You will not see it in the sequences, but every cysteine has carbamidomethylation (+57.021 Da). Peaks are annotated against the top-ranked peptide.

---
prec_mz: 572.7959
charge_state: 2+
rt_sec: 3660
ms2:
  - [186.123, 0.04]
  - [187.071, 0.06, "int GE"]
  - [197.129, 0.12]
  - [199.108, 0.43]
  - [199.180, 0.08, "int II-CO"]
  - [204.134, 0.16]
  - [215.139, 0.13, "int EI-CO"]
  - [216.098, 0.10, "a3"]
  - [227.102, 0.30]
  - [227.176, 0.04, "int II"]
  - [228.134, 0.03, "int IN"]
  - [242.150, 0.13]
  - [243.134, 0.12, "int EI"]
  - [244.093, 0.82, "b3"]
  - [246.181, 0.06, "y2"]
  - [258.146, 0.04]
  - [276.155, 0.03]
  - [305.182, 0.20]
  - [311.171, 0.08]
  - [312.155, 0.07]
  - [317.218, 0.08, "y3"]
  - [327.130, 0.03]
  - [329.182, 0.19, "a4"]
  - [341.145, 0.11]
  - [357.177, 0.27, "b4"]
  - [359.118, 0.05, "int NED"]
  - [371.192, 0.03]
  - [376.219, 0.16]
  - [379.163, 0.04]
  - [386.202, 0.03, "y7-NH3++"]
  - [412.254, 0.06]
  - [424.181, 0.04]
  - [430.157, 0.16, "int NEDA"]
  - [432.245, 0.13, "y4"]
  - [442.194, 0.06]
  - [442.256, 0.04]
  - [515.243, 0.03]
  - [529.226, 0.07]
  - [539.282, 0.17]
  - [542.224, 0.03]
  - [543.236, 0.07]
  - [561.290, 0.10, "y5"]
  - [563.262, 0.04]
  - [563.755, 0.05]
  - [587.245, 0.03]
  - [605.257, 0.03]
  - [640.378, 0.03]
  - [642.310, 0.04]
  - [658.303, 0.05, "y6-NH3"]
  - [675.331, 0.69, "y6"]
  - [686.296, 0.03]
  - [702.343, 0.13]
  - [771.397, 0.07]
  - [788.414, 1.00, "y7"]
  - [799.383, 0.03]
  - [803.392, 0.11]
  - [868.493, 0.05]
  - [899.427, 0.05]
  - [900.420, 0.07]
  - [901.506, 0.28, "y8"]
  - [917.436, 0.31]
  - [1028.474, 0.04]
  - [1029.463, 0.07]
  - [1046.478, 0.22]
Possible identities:
* GGEIINEDAVK 0.99
PTMs: none
Calculated mass: 1143.5772 Da
Mass error: +0.1 ppm
Cleavages seen: 7 of 10
Protein match: FAD dependent oxidoreductase domain-containing protein (aq_707, O66924)
Residues: 164-174
Taxon: Aquifex aeolicus
Measured neutral mass: 1143.577 Da
Residues whose order the peaks leave open: G1-E3, V10-K11

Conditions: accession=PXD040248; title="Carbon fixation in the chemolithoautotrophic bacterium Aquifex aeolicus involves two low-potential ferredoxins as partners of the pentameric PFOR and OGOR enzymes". This one is from Aquifex aeolicus. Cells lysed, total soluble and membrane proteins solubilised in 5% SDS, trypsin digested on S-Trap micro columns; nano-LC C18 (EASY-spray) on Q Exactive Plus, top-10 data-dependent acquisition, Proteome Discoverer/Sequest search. Conditions of this sample: strain: VF5; material: cells; medium: SME mineral medium with thiosulfate under H2/CO2; time: late exponential phase; extract: total protein extract (5% SDS), S-Trap digestion. Protease used: trypsin. Fragmentation mode: HCD.